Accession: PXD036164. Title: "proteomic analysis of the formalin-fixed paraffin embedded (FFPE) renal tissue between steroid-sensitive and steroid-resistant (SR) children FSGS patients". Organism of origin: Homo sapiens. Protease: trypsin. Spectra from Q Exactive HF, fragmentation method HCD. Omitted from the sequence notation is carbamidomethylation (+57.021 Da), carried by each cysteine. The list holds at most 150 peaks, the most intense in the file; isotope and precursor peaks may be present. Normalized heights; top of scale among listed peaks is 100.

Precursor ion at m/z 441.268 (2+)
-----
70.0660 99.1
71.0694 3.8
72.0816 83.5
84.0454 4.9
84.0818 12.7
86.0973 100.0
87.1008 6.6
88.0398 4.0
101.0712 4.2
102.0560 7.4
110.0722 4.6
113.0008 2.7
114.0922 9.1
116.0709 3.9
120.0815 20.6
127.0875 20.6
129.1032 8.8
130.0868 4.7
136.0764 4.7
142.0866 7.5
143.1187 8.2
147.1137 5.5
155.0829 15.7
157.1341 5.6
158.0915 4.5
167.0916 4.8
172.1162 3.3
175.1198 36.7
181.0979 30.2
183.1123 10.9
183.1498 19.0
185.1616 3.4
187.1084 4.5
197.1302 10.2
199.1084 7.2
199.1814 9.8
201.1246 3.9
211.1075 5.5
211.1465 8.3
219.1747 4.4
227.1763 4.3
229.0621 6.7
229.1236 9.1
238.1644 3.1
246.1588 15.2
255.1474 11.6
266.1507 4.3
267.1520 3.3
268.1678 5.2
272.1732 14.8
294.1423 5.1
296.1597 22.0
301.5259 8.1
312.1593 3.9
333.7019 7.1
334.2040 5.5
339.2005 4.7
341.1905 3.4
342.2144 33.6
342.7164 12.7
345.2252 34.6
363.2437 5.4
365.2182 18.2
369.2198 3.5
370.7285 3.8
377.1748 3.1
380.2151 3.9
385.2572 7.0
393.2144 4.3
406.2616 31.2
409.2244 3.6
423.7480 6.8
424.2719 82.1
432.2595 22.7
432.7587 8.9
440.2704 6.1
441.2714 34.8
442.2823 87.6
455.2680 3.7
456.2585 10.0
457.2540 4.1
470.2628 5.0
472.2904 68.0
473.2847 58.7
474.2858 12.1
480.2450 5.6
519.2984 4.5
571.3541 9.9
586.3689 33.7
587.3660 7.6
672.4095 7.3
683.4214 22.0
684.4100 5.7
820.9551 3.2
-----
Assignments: 175.1198 [y1]; 246.1588 [y2]; 345.2252 [y3]; 473.2847 [y4]; 586.3689 [y5]; 683.4214 [y6]; 342.2144 [y6 2+]; 370.7285 [y7 2+]; 142.0866 [b1]; 199.1084 [b2]; 296.1597 [b3]; 158.0915 [y1-NH3]; 456.2585 [y4-NH3]; 333.7019 [y6-NH3 2+]; 181.0979 [b2-H2O]; 519.2984 [b5-H2O]; 114.0922 [a1]; 268.1678 [a3]; 432.2595 [precursor-H2O 2+]; 127.0875 [internal GP-CO]; 155.0829 [internal GP]; 183.1498 [internal PL-CO]; 211.1465 [internal PL]; 70.0660 [imm P]; 72.0816 [imm V]; 84.0454 [imm Q-NH3]; 86.0973 [imm L/I]; 101.0712 [imm Q]; 71.0694 [imm P isotope]; 87.1008 [imm L/I isotope]; 334.2040 [y6-NH3 2+ isotope]; 342.7164 [y6 2+ isotope]; 432.7587 [precursor-H2O 2+ isotope]; 474.2858 [y4 isotope]
Interpretation: (fo)-LGPLQVAR
Confidence: 0.90
Lower-ranked matches: none in contention
PTMs: formylation on the N-terminus | Elemental formula: C39H68N12O11 | Cleavages seen: 7 of 7 | Protein: Electron transfer flavoprotein subunit beta (ETFB, P38117) | Position in protein: 99-106 | Observed mass: 880.521 Da | Order not shown by the fragments: none